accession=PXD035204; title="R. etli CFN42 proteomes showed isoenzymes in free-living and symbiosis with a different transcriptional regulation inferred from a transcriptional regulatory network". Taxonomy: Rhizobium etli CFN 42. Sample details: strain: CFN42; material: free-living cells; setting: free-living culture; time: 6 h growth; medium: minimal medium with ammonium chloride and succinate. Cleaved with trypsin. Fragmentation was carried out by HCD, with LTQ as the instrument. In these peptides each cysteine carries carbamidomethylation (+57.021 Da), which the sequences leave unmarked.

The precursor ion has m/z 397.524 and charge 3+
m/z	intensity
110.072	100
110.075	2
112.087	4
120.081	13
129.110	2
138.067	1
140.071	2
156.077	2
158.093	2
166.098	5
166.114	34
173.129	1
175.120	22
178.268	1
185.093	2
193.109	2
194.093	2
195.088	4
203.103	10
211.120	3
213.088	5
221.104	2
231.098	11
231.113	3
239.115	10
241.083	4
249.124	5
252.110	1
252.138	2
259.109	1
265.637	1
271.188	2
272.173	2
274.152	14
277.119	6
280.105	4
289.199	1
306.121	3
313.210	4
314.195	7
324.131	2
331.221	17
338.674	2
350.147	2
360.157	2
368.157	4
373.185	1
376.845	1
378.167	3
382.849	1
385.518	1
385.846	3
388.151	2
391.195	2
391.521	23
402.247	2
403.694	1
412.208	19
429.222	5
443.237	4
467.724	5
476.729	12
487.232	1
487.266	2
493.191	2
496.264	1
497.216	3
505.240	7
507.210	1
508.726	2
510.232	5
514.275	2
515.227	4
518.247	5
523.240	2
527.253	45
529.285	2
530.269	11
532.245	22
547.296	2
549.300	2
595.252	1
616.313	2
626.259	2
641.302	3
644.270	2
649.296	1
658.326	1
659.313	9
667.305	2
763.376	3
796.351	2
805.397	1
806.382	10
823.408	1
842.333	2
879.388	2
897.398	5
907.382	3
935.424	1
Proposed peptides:
  HTEFETDRR | confident
Monoisotopic mass: 1189.5476 Da; Species: Rhizobium etli; Observed mass: 1189.550 Da
Assigned peaks: 110.072 immonium H; 527.253 y8 2+; 166.114 y2 2+; 391.521 precursor-H2O 3+; 175.120 y1; 412.208 y6 2+; 331.221 y2; 274.152 y4 2+; 120.081 immonium F; 476.729 y7 2+; 231.098 internal TE; 530.269 y4-NH3; 806.382 y6-NH3; 203.103 internal TE-CO; 239.115 b2; 659.313 y5-NH3; 314.195 y2-NH3; 277.119 internal EF; 249.124 internal EF-CO; 429.222 y3-NH3; 213.088 internal TE-H2O; 467.724 y7-H2O 2+; 518.247 y8-H2O 2+; 368.157 b3; 515.227 b4; 313.210 y2-H2O; 112.087 immonium R-NH3; 497.216 b4-H2O; 211.120 a2; 378.167 internal TEF; 508.726 b8 2+; 350.147 b3-H2O; 493.191 internal FETD; 626.259 b5-H2O; 547.296 y4; 842.333 b7-H2O; 360.157 internal TEF-H2O; 529.285 y4-H2O; 644.270 b5; 338.674 y5 2+; 158.093 y1-NH3; 221.104 b2-H2O; 823.408 y6; 935.424 y7-NH3; 805.397 y6-H2O; 259.109 internal EF-H2O; 487.232 a4; 507.210 internal TEFE; 373.185 internal TDR; 403.694 y6-NH3 2+; 265.637 y4-NH3 2+; 658.326 y5-H2O